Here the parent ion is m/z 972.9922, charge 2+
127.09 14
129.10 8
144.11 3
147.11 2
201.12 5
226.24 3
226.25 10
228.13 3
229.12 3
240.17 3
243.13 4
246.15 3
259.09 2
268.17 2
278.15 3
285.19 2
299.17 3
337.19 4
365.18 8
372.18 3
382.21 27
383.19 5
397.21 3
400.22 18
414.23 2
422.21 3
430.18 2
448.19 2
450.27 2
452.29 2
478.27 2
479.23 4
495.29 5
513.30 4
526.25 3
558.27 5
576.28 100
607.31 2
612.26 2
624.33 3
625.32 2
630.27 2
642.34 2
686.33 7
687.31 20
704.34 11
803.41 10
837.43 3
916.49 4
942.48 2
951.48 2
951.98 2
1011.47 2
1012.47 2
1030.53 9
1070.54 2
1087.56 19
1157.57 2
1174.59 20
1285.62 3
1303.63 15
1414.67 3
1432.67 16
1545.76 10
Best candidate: EVK(carb)LEESGGGLVQPGGSMK (strong)
Modified residues: carbamylation on K3 | Error: +3.9 ppm | Share of listed intensity explained: 82% | Cleavages seen: 16 of 18 | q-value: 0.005 | Order not fixed by the main ion series: E1-V2
Interpreted peaks: 129.10 y1-H2O | 147.11 y1 | 201.12 a2 | 228.13 int(VQ) | 229.12 b2 | 243.13 int(LE) | 259.09 int(EE) | 278.15 y2 | 285.19 int(K(carb)L) | 365.18 y3 | 372.18 int(LEE) | 382.21 b3-H2O | 400.22 b3 | 414.23 int(K(carb)LE) | 422.21 y4 | 430.18 int(PGGSM) | 479.23 y5 | 495.29 b4-H2O | 513.30 b4 | 558.27 y6-H2O | 576.28 y6 | 624.33 b5-H2O | 625.32 b5-NH3 | 642.34 b5 | 686.33 y7-H2O | 687.31 y7-NH3 | 704.34 y7 | 803.41 y8 | 916.49 y9 | 1011.47 b10-H2O | 1012.47 b10-NH3 | 1030.53 y11 | 1070.54 y12-NH3 | 1087.56 y12 | 1157.57 y13-NH3 | 1174.59 y13 | 1285.62 y14-H2O | 1303.63 y14 | 1414.67 y15-H2O | 1432.67 y15 | 1545.76 y16

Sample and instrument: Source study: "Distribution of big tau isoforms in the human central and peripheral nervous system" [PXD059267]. Sample from Homo sapiens. Recorded for this sample: material: spinal cord. The peptides result from digestion with trypsin. Setup: Orbitrap Exploris 480, HCD.